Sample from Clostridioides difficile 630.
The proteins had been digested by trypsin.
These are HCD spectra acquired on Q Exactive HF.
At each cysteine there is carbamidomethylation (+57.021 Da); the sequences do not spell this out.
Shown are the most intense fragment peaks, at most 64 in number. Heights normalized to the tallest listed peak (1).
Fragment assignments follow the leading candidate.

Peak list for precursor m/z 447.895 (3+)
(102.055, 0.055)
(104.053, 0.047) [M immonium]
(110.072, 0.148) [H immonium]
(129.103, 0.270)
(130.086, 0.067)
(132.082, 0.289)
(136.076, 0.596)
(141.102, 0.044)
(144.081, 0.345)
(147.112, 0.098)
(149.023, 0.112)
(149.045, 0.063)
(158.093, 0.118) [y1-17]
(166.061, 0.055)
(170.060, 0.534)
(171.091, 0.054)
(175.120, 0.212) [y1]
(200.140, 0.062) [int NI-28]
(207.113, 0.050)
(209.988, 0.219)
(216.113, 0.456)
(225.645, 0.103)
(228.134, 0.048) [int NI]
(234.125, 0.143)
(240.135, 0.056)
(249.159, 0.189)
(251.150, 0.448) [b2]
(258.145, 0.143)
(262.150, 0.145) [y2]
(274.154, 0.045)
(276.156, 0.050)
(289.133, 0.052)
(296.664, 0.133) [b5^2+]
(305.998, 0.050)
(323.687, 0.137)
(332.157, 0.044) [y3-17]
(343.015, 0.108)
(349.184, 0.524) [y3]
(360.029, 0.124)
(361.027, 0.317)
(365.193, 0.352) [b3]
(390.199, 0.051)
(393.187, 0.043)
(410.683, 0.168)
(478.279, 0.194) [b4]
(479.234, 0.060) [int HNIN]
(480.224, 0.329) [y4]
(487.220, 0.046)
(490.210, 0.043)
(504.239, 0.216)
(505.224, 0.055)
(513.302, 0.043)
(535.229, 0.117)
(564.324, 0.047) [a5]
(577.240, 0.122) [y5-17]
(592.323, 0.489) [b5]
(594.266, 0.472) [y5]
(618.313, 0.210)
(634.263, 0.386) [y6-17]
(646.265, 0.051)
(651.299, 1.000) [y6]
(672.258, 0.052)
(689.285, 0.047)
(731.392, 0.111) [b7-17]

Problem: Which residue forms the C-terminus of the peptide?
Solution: That is arginine (R).

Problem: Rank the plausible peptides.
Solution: IHNINVGNMSSR
Match probability: 99%

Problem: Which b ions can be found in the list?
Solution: b2, b3, b4 and b5.

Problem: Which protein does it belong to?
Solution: PTS system, xyloside-specific IIB component (xynB, Q184Q6), residues 102 to 113.

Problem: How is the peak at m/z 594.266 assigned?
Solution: The peak at m/z 594.266 is assigned to y5, which represents the last 5 residues (NMSSR), charge 1+.